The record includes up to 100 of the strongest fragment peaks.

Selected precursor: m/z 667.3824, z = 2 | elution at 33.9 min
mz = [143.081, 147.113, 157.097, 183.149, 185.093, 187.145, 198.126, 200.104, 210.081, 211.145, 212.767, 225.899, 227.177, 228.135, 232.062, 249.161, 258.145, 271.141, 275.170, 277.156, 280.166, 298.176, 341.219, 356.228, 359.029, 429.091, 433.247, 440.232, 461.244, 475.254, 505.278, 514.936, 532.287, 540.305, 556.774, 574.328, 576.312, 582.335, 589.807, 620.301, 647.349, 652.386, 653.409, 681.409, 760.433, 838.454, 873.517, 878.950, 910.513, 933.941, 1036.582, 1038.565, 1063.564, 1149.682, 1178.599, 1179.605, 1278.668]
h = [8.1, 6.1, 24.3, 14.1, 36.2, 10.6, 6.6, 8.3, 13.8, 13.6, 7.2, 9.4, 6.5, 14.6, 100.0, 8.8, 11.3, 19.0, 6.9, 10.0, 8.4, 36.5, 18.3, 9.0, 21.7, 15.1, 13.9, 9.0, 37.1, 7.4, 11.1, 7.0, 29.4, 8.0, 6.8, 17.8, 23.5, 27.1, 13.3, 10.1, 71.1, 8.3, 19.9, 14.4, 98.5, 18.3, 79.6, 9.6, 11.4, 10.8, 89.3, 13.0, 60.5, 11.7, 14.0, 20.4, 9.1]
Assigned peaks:
* 505.278 = y_4
* 576.312 = y_5 +A
* 647.349 = y_6 +A
* 760.433 = y_7 +L
* 873.517 = y_8 +I
* 1036.582 = y_9 +Y
* 185.093 = b_2 +SP
* 298.176 = b_3 +I
* 461.244 = b_4 +Y
* 574.328 = b_5 +I
* 280.166 = b_3-H2O
* 157.097 = a_2
* 433.247 = a_4
* 183.149 = int PI-CO
* 211.145 = int PI
* 227.177 = int IL
* 249.161 = int IY-CO
* 277.156 = int IY
Putative IDs:
1. SPIYILAATQTR (confidence 99%)
Error: +7.6 ppm; Matched intensity: 49%; Backbone bonds with an ion: 7 of 11; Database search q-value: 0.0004; Residues the ladder does not order: S1-P2, T9-R12
Likely interfering peptide: AAQIGVAIVDPQGEIVAGHR [z=3] - b_2 143.081, b_3 271.141, y_8 838.454, y_10 1063.564, y_11 1178.599

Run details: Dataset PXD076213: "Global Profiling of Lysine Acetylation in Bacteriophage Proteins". The study profiles lysine acetylation across the proteome of the Acinetobacter baumannii phage vB_AbaM_DLP3. It compares purified phage particles with phage-infected host cells sampled 15 minutes after infection, and tests several protein solubilisation methods (urea, RapiGest, deoxycholate) to improve coverage. Proteolysis was carried out with trypsin. The mass spectrometer used was Q Exactive HF, with HCD as the fragmentation method.